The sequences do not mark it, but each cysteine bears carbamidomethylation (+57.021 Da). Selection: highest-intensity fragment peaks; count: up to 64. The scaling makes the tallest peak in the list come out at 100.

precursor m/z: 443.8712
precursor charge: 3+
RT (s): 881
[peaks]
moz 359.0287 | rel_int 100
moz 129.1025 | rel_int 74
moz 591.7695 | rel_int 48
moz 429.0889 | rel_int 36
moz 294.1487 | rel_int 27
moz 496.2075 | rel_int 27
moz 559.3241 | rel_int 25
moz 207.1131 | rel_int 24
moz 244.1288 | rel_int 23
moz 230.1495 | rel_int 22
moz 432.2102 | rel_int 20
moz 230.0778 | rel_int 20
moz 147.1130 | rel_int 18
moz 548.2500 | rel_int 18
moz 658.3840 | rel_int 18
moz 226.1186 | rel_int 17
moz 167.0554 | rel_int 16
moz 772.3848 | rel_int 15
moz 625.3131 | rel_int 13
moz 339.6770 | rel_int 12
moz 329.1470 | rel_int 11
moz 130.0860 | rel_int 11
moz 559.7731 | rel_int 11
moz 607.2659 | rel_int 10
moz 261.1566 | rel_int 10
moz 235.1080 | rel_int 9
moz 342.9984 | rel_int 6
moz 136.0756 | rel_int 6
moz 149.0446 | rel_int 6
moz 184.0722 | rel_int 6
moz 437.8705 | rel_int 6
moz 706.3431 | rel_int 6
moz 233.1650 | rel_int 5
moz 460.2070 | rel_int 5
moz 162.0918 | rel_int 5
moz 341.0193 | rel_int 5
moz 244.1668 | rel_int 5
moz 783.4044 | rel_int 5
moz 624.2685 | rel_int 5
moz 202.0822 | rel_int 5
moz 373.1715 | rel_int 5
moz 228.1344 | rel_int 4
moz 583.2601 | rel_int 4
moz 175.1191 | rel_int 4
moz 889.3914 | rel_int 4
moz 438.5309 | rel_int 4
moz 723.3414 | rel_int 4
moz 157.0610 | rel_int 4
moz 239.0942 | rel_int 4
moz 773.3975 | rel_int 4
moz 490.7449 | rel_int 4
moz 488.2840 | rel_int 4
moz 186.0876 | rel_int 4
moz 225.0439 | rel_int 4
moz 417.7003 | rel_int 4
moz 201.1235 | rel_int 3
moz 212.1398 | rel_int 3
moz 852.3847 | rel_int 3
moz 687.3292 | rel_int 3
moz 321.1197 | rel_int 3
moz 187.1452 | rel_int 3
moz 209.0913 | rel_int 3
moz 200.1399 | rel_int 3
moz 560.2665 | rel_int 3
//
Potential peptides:
1) FSDKEVQSDM(ox)K [99%]
Error: -0.0 ppm | Explained intensity: 46% | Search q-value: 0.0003 | Protein: Heat shock cognate 70 kDa protein 1 (hspB, P36415) | Protein's organism: Dictyostelium discoideum
Assignments: y1-18 = 129.1025 | y10^2 = 591.7695 | y2 = 294.1487 | y4 = 496.2075 | a2 = 207.1131 | y2-64 = 230.1495 | y4-64 = 432.2102 | y1 = 147.1130 | y9^2 = 548.2500 | y1-17 = 130.0860 | y10-64^2 = 559.7731 | b5 = 607.2659 | b2 = 235.1080 | p-18^3 = 437.8705 | b6 = 706.3431 | internal SDKE = 460.2070 | y5 = 624.2685 | internal DKE = 373.1715 | y10-17^2 = 583.2601 | y6 = 723.3414 | y8^2 = 490.7449 | b7^2 = 417.7003 | y7 = 852.3847 | y5-64 = 560.2665

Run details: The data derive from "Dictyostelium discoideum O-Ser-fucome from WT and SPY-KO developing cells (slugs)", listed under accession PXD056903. The sample was obtained from Dictyostelium discoideum. O-fucosylated proteins of Dictyostelium discoideum slugs were captured by immunoprecipitation with anti-O-Ser-fucose antibodies. Wild-type AX3 was compared with a spy knockout lacking the O-fucosyltransferase, using three biological replicates with three technical replicates each. Experimental condition: strain: AX3; genotype: wild type; treatment: immunoprecipitation with anti-O-Ser-fucose antibody; extract: anti-FOS immunoprecipitate. The protein sample was treated with trypsin for digestion. Tandem mass spectra were obtained on Q Exactive Plus by means of HCD fragmentation.